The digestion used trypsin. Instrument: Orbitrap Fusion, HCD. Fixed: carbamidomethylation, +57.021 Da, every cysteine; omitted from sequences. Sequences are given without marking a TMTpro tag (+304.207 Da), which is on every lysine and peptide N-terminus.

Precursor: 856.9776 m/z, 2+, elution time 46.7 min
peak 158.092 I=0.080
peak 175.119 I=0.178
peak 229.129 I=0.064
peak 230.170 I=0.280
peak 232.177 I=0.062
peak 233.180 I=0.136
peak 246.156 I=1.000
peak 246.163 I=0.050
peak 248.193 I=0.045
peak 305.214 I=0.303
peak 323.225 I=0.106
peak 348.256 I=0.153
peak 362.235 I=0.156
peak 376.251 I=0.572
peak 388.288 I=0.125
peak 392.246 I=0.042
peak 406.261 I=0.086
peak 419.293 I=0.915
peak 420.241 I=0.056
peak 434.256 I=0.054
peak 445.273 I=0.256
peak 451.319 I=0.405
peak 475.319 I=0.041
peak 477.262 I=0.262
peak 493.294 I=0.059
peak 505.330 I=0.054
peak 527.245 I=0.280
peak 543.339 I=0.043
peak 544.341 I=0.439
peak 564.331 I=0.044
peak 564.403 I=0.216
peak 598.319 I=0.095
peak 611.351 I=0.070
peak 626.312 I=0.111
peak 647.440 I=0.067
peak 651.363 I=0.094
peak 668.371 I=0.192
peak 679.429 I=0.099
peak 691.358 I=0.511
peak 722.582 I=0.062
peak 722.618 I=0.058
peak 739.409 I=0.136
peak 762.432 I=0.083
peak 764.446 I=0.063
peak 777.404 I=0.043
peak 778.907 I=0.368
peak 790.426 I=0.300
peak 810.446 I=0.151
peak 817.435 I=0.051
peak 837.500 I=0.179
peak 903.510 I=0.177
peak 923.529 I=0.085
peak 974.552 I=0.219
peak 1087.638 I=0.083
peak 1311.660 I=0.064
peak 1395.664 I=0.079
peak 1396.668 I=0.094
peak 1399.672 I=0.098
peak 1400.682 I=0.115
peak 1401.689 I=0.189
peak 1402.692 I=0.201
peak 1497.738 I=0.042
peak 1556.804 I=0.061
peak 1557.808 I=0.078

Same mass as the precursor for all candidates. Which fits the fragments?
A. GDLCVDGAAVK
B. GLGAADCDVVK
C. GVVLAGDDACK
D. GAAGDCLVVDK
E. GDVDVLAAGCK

E
Matching b and y ions: 3 for A, 3 for B, 3 for C, 2 for D and 12 for E.

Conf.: 99%
Matched peaks: 451.319 (y1), 611.351 (y2), 668.371 (y3), 739.409 (y4), 810.446 (y5), 923.529 (y6), 362.235 (b1), 477.262 (b2), 691.358 (b4), 790.426 (b5), 903.510 (b6), 974.552 (b7), 762.432 (a5), 305.214 (intact tag)